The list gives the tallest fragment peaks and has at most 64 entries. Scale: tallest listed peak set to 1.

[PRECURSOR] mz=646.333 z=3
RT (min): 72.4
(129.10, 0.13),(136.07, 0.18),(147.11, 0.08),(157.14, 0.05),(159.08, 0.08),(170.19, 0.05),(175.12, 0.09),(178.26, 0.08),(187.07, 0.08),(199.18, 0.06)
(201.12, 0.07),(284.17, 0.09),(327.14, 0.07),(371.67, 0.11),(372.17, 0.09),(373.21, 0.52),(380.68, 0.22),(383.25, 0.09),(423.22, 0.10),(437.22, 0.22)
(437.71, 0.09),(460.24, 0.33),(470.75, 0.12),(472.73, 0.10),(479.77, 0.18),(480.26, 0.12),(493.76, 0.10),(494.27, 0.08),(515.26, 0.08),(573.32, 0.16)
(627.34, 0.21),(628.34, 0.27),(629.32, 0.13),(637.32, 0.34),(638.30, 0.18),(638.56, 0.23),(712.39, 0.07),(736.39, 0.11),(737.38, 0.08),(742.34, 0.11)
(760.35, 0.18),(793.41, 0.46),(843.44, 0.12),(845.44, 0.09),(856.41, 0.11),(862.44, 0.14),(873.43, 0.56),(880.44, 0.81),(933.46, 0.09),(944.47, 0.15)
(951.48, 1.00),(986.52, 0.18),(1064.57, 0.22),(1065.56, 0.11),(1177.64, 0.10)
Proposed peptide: KGSKEDN[Deamidated]LIASGYLSPEK
Confidence in the match: low
Alternatives: n/a
Neutral mass: 1935.977 Da
Peak annotations:
147.11 → y1
373.21 → y3
460.24 → y4
573.32 → y5
736.39 → y6
793.41 → y7
880.44 → y8
951.48 → y9
1064.57 → y10
1177.64 → y11
760.35 → b7
380.68 → b7²⁺
873.43 → b8
437.22 → b8²⁺
986.52 → b9
493.76 → b9²⁺
129.10 → y1-H2O
862.44 → y8-H2O
933.46 → y9-H2O
383.25 → b4-H2O
742.34 → b7-H2O
371.67 → b7-H2O²⁺
372.17 → b7-NH3²⁺
856.41 → b8-NH3
845.44 → a8
159.08 → int AS
201.12 → int LS
136.07 → imm. Y

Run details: The sample: organism: Saccharomyces cerevisiae. Proteolysis was carried out with trypsin. Fragmentation | HCD.